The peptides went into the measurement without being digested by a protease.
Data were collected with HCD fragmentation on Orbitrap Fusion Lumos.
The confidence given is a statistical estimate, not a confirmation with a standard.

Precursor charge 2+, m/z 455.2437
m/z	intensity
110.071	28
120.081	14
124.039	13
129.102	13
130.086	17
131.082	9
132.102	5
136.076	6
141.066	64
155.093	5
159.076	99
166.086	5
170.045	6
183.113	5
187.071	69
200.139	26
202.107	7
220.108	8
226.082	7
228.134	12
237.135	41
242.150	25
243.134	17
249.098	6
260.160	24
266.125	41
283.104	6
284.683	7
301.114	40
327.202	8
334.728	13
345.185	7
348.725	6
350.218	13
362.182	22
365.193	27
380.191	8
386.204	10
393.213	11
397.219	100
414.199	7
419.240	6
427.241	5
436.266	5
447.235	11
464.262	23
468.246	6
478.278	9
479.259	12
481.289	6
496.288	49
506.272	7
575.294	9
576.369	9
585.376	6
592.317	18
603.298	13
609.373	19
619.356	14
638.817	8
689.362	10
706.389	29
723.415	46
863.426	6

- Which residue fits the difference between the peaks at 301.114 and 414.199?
  That is a gap of 113.085, so it matches leucine or isoleucine (L/I) (residue mass 113.084).

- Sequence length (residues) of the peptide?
  8 residues long.

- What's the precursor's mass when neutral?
  908.473 Da. Working: subtract the proton mass 1.00728 from the m/z, then multiply by 2.

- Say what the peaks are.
  110.071 immonium H | 132.102 y1 | 159.076 a2 | 187.071 b2 | 200.139 internal NL-CO | 228.134 internal NL | 237.135 internal VH | 242.150 y2-H2O | 243.134 y2-NH3 | 260.160 y2 | 266.125 internal HQ | 283.104 b3-H2O | 301.114 b3 | 327.202 internal NLV | 350.218 internal LVH | 365.193 internal VHQ | 380.191 y3-NH3 | 386.204 a4 | 397.219 y3 | 414.199 b4 | 464.262 internal NLVH | 478.278 y4-H2O | 479.259 y4-NH3 | 496.288 y4 | 609.373 y5 | 706.389 y6-NH3 | 723.415 y6

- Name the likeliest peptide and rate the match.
  1. GENLVHQI 0.99

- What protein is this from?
  Scavenger receptor cysteine-rich type 1 protein M130 (CD163, Q86VB7), residues 1087 to 1094.

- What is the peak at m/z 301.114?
  The ion observed at m/z 301.114 is b3. It represents the first 3 residues (GEN), charge 1+.